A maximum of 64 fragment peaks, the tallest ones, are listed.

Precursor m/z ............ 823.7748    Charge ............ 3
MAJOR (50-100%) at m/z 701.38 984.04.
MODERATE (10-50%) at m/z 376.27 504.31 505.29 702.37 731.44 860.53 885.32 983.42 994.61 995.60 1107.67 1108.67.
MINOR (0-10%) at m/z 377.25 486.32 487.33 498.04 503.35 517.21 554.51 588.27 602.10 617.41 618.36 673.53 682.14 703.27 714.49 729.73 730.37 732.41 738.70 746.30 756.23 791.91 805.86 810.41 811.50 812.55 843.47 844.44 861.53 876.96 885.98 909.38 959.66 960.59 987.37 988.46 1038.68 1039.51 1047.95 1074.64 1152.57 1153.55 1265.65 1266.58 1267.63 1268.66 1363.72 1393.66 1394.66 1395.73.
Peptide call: [TMT6plex]-DENLPPVIC[Carbamidomethyl]QDVENLQK[TMT6plex] (confident)
Modified residues: a TMT 6/10/11-plex tag on the N-terminus, carbamidomethylation on C9 and a TMT 6/10/11-plex tag on K17; Calculated monoisotopic mass: 2468.2987 Da; Precursor error: +1.6 ppm; Backbone bonds with an ion: 12 of 16; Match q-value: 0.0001; Taxon: Homo sapiens
Peak annotations: y1 at 376.27 | y2 at 504.31 | y3 at 617.41 | y4 at 731.44 | y5 at 860.53 | y6 at 959.66 | y7 at 1074.64 | y13^2 at 885.32 | b3 at 588.27 | b4 at 701.38 | b7 at 994.61 | b8 at 1107.67 | b8^2 at 554.51 | b9 at 1267.63 | b15^2 at 983.42 | y2-18 at 486.32 | y2-17 at 487.33 | y5-17 at 843.47 | y1 iso1 at 377.25 | y2 iso1 at 505.29 | y3 iso1 at 618.36 | b4 iso1 at 702.37 | y4 iso1 at 732.41 | y5-17 iso1 at 844.44 | y5 iso1 at 861.53 | b7 iso1 at 995.60 | b9 iso1 at 1268.66

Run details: The biological source of the sample is Homo sapiens. Digestion protease: trypsin. Instrument = Orbitrap Fusion Lumos; fragmentation = CID. Fragment m/z values are accurate only to about 0.5.